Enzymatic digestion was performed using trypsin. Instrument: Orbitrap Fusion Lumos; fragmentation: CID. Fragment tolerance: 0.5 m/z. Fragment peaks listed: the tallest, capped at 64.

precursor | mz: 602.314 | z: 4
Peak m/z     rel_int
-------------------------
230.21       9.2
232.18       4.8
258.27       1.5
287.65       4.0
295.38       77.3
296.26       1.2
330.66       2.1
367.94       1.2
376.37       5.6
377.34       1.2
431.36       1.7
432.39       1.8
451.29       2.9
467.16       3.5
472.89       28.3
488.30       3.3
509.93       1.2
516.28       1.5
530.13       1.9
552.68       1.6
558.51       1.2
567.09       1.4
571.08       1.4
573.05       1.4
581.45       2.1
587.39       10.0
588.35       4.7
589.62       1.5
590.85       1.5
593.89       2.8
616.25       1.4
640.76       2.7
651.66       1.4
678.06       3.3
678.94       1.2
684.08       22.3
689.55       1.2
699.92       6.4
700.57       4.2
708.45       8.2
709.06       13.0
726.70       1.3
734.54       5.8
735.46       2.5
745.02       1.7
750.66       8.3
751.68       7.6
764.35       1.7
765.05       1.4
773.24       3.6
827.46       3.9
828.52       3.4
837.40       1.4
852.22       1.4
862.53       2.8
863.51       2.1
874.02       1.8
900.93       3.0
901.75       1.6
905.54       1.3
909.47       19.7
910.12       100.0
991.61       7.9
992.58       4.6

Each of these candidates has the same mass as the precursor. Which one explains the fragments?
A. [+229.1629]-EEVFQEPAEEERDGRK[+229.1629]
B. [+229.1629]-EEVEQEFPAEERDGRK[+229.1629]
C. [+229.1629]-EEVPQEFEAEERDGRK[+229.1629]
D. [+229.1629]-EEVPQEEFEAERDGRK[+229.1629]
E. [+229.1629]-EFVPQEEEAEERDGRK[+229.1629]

Candidate A. In terms of matched b and y ions, the counts are 20 for A, 12 for B, 13 for C, 13 for D and 9 for E.

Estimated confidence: almost certain
Annotated peaks: 295.38: y_3++, 376.37: y_1, 377.34: y_1 M+1, 472.89: y_10+++, 488.30: b_2, 587.39: b_3, 588.35: b_3 M+1, 708.45: y_10++, 734.54: b_4, 735.46: b_4 M+1, 773.24: y_11++, 862.53: b_5, 909.47: b_13++, 991.61: b_6, 992.58: b_6 M+1